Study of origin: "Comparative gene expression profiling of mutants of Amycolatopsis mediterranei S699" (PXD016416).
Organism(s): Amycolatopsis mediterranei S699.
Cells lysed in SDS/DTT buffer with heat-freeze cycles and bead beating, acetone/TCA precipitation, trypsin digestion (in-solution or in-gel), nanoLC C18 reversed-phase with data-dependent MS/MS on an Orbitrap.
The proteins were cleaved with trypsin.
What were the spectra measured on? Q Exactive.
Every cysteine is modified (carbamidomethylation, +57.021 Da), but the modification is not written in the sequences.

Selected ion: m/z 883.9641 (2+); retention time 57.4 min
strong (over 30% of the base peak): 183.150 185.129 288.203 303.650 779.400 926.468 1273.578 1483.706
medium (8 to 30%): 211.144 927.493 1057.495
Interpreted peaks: 288.203 (y_2 +LR), 779.400 (y_7), 926.468 (y_8 +F), 1057.495 (y_9 +M), 1273.578 (y_11 +SE), 1483.706 (y_13 +PL), 185.129 (b_2 +AL), 183.150 (PL-CO internal), 211.144 (PL internal)
Suggested sequence: ALVPLSEMFGYVGDLR 90%
Molecular formula: C81H127N19O23S; Error: +3.6 ppm; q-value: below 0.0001; Protein: Elongation factor G (fusA, A0A9R0NRC4); Position in protein: 650-665; Species: Amycolatopsis mediterranei; Order not fixed by the main ion series: A1-L2, P4-L5, S6-E7, G10-D14, L15-R16